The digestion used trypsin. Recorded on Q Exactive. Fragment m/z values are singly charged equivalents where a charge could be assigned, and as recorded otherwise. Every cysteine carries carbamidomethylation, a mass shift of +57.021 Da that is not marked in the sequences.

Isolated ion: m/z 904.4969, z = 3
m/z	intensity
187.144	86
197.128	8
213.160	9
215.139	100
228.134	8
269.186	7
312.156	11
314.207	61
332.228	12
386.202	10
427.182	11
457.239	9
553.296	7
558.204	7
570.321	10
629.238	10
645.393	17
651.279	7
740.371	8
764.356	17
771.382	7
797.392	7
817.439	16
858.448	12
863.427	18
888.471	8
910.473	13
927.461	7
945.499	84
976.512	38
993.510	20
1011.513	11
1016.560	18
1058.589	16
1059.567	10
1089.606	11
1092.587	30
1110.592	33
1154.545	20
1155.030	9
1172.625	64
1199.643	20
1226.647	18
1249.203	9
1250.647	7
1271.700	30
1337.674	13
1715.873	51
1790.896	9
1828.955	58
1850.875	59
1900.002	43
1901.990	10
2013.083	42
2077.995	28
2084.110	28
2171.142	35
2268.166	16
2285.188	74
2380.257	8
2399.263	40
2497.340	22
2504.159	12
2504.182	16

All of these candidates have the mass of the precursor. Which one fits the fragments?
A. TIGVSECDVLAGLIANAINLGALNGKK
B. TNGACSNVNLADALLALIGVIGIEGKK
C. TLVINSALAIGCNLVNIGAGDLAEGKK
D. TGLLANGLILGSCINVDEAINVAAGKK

C
Matched b and y ions by option: 4 for A, 2 for B, 21 for C and 3 for D.

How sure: almost certain, 99%
Assigned peaks:
332.228	y3
645.393	y6
817.439	y8
888.471	y9
945.499	y10
1058.589	y11
1172.625	y12
1271.700	y13
1715.873	y17
858.448	y17^2
1828.955	y18
1900.002	y19
2013.083	y20
2084.110	y21
2171.142	y22
2285.188	y23
1199.643	y24^2
2497.340	y25
215.139	b2
314.207	b3
2380.257	b24
2268.166	y23-17
197.128	b2-18
187.144	a2
213.160	internal-LV
228.134	internal-IN
386.202	internal-INSA